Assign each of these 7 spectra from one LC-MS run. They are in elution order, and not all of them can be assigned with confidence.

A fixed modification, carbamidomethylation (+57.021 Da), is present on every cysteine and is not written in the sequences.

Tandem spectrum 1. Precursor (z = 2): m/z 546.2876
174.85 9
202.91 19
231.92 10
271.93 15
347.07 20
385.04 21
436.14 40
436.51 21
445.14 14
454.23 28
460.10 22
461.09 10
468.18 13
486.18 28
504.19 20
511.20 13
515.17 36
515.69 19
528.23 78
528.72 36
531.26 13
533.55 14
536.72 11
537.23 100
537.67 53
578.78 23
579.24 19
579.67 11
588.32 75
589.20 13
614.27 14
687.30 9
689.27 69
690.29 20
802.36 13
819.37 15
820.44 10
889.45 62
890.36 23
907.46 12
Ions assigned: 231.92 y2 +GR; 347.07 y3 +D; 460.10 y4 +I; 531.26 y5 +A; 588.32 y6 +G; 689.27 y7 +T; 802.36 y8 +L; 889.45 y9 +S; 445.14 y9(2+); 202.91 b2 +TT; 504.19 b5 +SLT; 385.04 b4-H2O; 486.18 b5-H2O; 614.27 b7-H2O; 537.23 parent-H2O(2+); 589.20 y6 isotope; 690.29 y7 isotope; 890.36 y9 isotope
Possible sequences:
- TTSLTGAIDGR, probability 0.99
Mods: none
Precursor error: -1.1 ppm
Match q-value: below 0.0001
Stretches of unproven order: G10-R11

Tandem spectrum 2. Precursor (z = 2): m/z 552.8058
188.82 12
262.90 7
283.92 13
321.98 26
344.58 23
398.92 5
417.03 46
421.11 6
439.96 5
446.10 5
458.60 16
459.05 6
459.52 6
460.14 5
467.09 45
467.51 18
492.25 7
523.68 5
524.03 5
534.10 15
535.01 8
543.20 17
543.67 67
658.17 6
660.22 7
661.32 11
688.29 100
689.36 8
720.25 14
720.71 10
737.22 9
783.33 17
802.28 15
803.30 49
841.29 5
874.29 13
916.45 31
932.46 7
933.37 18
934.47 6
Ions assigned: 321.98 y2 +FR; 421.11 y3 +V; 492.25 y4 +A; 688.29 y6 +PV; 344.58 y6(2+); 803.30 y7 +D; 916.45 y8 +L; 458.60 y8(2+); 188.82 b2 +ST; 417.03 b4 +LD; 783.33 b8; 283.92 b3-H2O; 398.92 b4-H2O; 543.67 parent-H2O(2+); 689.36 y6 isotope
Possible sequences:
- STLDPVAVFR, probability 0.99
Mods: none
Precursor error: -0.4 ppm
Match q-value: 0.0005
Stretches of unproven order: S1-T2, P5-V6, F9-R10

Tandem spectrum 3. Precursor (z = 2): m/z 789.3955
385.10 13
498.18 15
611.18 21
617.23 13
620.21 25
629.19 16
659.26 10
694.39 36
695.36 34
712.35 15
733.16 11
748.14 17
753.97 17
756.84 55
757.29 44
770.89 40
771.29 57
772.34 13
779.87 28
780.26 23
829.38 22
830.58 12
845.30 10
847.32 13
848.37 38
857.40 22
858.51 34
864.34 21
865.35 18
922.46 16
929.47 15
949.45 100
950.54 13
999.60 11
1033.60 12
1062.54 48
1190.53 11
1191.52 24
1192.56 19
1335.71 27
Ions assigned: 620.21 y5; 848.37 y7 +DL; 949.45 y8 +T; 1062.54 y9 +I; 1335.71 y12 +DGT; 629.19 b6; 845.30 b8 +TD; 659.26 y12-H2O(2+); 498.18 b5-H2O; 611.18 b6-H2O; 712.35 b7-H2O; 780.26 parent-H2O(2+); 950.54 y8 isotope
Possible sequences:
- LEDGTITDLNVMTR, probability 0.99
Mods: none
Precursor error: -0.1 ppm
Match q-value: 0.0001
Stretches of unproven order: L1-E2, D3-T5, N10-R14

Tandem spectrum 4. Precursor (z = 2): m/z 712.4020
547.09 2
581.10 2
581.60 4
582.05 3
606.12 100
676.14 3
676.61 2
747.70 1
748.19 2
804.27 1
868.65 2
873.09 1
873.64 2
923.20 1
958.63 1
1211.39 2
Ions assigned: 606.12 y12(2+); 676.14 b7
Possible sequences:
- LVPPGVIMQIDGGK, probability 0.30
- LVPPGVLMQIDGGK, probability 0.30

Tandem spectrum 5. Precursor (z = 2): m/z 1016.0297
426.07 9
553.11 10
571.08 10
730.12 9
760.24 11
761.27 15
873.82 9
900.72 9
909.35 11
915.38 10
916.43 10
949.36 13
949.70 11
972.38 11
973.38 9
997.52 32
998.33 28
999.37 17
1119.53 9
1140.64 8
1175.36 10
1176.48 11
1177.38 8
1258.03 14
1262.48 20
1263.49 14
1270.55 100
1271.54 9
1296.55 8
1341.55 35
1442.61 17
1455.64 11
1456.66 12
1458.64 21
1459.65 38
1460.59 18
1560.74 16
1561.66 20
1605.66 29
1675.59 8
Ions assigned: 916.43 y7; 1270.55 y10 +PQE; 1341.55 y11 +A; 1442.61 y12 +T; 1605.66 y13 +Y; 426.07 b4; 761.27 b7 +YTA; 1262.48 b11; 571.08 b5-H2O; 1263.49 b11 isotope; 1271.54 y10 isotope
Possible sequences:
- AQLIYTAPQEFFFTQVK, probability 0.90
Mods: none
Precursor error: -3.2 ppm
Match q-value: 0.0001
Stretches of unproven order: A1-I4, P8-E10, F12-K17

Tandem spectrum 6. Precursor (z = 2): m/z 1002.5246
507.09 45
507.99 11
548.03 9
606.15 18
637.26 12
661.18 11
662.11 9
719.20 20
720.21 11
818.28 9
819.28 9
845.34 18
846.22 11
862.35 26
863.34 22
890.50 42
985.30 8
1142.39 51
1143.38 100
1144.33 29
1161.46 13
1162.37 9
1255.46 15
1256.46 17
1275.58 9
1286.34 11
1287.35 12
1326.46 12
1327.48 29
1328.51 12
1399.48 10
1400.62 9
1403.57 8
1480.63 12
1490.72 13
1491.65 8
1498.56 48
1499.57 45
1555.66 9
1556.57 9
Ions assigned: 1142.39 y10; 1255.46 y11 +I; 1326.46 y12 +A; 862.35 b9; 548.03 b6-NH3; 661.18 b7-NH3; 845.34 b9-NH3; 846.22 b9-NH3 isotope
Possible sequences:
- GPAPQNLAIPTFSFLSDTK, probability 0.50
- GPAPQNLAIPTFSFISDTK, probability 0.10

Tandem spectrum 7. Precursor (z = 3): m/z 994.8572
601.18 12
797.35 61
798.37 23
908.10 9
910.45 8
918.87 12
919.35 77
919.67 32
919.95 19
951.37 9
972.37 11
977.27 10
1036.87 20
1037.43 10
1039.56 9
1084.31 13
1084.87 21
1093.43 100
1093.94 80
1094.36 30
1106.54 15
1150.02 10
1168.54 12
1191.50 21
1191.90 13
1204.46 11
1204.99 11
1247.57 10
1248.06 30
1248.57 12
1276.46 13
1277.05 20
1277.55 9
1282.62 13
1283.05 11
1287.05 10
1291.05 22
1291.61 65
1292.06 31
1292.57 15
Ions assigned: 601.18 y5; 797.35 y7 +PV; 910.45 y8 +L; 1039.56 y9 +E; 1168.54 y10 +E; 908.10 b16(2+); 972.37 b17(2+) +E; 1036.87 b18(2+) +E; 1093.43 b19(2+) +L; 1191.50 b21(2+) +PV; 1277.05 b23(2+) +GL; 798.37 y7 isotope
Possible sequences:
- RLETEYGLEVDPDALIEELPVGLQQR, probability 0.90
Mods: none
Precursor error: +5.1 ppm
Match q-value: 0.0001
Stretches of unproven order: R1-I16, P20-V21, G22-L23, Q24-R26

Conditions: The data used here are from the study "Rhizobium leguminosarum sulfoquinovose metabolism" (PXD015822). The sample under study is from Rhizobium cf. leguminosarum. Sample details: material: whole cell lysate; treatment: sulfoquinovose. Digestion protease: trypsin. The instrument was LTQ Orbitrap Elite, and the fragmentation method was CID. Fragment masses are of low resolution, good to about 0.5 m/z.